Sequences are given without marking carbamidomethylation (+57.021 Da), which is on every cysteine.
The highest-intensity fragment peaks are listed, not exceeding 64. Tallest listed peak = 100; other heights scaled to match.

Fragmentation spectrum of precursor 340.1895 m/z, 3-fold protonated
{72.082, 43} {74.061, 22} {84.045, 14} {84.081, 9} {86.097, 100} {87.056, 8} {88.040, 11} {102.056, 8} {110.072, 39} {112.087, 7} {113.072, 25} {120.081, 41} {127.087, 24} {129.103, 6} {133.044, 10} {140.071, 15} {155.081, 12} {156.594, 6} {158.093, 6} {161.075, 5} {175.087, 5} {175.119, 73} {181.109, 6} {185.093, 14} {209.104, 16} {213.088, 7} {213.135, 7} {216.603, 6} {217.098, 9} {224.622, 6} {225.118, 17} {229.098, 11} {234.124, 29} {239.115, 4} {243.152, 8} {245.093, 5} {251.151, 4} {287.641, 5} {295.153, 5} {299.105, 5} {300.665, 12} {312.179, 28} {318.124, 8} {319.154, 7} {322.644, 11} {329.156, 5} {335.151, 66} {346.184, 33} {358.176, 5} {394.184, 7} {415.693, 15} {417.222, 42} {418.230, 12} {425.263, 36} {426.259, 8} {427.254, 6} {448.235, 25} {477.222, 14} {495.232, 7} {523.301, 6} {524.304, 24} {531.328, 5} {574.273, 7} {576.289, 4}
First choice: HAQGTVLHR (0.99)
Modified residues: none | Molecular formula: C43H71N17O12 | Matched intensity: 43% | Protein match: Coronin-7 (CORO7, P57737) | Species: Homo sapiens | Measured neutral mass: 1017.547 Da
Fragment matches: immonium V (72.082); immonium T (74.061); immonium Q-NH3 (84.045); immonium L/I (86.097); immonium H (110.072); immonium R-NH3 (112.087); y2^2 (156.594); y1-NH3 (158.093); y1 (175.119); a2 (181.109); b2 (209.104); y3^2 (213.135); b5-H2O^2 (239.115); y2-NH3 (295.153); y2 (312.179); b3-H2O (319.154); b4 (394.184); y3 (425.263); b5-H2O (477.222); b5 (495.232); b6-H2O (576.289)

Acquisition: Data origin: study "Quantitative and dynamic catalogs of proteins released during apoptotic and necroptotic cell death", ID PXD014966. The analysed material came from Homo sapiens. Sample details: treatment: vehicle (DMSO); time: 7 h; method: label-free. Digested with trypsin. Precursors were fragmented using HCD.